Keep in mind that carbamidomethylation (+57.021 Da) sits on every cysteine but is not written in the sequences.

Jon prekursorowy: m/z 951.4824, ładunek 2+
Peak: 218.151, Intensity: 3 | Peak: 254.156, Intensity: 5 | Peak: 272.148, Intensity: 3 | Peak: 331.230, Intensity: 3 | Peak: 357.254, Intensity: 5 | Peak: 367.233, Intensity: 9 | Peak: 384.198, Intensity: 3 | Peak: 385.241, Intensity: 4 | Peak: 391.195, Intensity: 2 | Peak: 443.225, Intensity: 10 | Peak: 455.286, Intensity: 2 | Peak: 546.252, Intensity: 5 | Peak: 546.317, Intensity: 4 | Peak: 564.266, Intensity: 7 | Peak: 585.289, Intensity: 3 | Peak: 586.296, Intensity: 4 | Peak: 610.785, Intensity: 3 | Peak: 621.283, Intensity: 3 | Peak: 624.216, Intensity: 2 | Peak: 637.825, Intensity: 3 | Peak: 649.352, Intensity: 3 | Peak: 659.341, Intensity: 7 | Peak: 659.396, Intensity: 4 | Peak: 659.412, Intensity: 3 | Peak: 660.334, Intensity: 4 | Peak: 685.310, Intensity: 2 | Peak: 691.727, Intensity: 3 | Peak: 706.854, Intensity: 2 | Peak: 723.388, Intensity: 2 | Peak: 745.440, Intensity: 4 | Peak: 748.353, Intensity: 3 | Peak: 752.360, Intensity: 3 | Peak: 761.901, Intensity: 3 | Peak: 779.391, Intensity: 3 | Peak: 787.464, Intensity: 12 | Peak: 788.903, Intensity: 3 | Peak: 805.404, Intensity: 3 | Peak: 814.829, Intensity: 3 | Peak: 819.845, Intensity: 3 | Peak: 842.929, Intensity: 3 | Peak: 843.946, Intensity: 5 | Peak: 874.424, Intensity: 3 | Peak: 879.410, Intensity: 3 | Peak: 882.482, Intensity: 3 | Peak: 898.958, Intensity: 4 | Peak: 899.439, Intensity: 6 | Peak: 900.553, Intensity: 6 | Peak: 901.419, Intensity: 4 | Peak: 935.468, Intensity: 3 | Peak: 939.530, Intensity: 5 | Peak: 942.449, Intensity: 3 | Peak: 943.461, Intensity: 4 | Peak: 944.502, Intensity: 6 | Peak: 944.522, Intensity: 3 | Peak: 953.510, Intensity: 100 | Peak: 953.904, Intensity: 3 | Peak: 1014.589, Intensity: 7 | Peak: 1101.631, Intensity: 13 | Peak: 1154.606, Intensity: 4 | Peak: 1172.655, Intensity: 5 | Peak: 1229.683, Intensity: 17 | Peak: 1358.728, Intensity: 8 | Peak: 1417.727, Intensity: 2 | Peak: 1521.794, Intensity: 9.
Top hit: DVIEQYSQGHLNLMVR
Probability correct: 0.90
Competing matches: -
Modifications: none
Molecular formula: C82H132N24O26S
Theoretical neutral mass: 1900.9465 Da
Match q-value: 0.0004
From protein: Potassium voltage-gated channel subfamily KQT member 1 (KCNQ1, P51787)
Protein positions: 540-555
Observed mass: 1900.950 Da
What each peak is: {"585.289": "b5", "659.341": "y11 2+", "745.440": "y6", "748.353": "b6", "1154.606": "y10"}

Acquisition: This sample is of Homo sapiens origin. Sample conditions: material: esophagogastric junction tissue. Digested with trypsin. The experiment used autoflex as its mass spectrometer.